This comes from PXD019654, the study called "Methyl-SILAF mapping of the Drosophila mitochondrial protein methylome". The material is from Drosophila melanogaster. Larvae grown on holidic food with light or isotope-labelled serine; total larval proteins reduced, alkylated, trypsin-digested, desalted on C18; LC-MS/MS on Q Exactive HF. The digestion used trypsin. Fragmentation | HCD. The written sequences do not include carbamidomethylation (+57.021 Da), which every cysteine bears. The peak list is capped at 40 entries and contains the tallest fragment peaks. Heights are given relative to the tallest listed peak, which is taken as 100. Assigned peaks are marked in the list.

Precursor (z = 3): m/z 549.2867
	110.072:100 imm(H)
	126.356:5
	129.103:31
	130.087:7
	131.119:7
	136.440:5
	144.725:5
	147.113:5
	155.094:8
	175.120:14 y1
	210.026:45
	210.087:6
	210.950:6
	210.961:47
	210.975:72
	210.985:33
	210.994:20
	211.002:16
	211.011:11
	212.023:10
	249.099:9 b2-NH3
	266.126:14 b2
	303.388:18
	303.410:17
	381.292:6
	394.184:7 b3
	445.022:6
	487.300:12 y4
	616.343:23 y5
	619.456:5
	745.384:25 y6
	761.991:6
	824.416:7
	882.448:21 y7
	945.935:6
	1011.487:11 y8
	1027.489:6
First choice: HQQIKEHEEAIQR
How sure: 99%
Modifications: none | Error: +3.1 ppm | Explained intensity: 36% | Bonds covered: 8 of 12 | From protein: ATP synthase F1 subunit epsilon (BcDNA:RE33866, Q0E8X8) | Residues: 85-97 | Termini: one end was not made by the enzyme | Residues the ladder does not order: H1-Q2, I4-K5, A10-Q12